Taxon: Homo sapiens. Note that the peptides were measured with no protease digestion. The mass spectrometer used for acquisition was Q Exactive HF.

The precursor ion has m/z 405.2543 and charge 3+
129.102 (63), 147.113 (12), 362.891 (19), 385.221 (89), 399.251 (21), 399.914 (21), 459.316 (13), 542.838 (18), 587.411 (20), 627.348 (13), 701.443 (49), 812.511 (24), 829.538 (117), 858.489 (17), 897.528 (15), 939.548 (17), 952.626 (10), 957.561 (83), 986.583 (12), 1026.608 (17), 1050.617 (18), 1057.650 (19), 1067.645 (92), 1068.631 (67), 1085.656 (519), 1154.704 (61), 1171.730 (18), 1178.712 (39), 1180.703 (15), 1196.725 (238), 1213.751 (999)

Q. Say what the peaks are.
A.
m/z 147.113: y1
m/z 587.411: y4
m/z 829.538: y6
m/z 1057.650: y8
m/z 385.221: b3
m/z 627.348: b5
m/z 939.548: b7
m/z 1067.645: b8
m/z 129.102: y1-H2O
m/z 812.511: y6-NH3
m/z 1050.617: b8-NH3
m/z 399.251: precursor-H2O^3+
m/z 1213.751: precursor

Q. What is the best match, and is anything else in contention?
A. RLDIERRKK
Posterior probability: 99%

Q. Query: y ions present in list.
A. y1, y4, y6 and y8.

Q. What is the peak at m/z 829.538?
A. Identity of m/z 829.538: y6 - the last 6 residues (IERRKK), charge 1+.